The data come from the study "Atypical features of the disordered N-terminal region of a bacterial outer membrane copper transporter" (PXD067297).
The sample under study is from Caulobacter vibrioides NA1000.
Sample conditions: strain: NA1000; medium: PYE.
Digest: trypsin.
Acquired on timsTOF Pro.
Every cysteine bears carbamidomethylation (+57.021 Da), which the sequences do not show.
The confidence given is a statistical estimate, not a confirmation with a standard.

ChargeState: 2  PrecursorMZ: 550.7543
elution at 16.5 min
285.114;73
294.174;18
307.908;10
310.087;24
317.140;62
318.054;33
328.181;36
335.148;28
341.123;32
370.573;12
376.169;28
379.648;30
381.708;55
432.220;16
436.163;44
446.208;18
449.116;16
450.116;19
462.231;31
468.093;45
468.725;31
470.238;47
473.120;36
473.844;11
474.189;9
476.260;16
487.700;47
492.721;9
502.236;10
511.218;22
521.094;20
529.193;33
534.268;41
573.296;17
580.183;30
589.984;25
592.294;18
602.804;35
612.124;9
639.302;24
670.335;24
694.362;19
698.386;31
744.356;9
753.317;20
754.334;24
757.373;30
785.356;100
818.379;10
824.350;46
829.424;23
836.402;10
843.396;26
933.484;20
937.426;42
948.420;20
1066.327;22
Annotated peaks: 285.11 (y2) | 511.22 (y4) | 753.32 (y6) | 824.35 (y7) | 937.43 (y8) | 462.23 (b4)
Ranked matches:
1. YLANQPEHE (90%)
PTMs: none
Calculated mass: 1099.4934 Da
Backbone bonds with an ion: 6 of 8
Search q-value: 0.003
Source protein: Very-long-chain acyl-CoA synthetase (CCNA_02384, A0A0H3CAI6)
Location: 296-304
Termini: one end was not made by the enzyme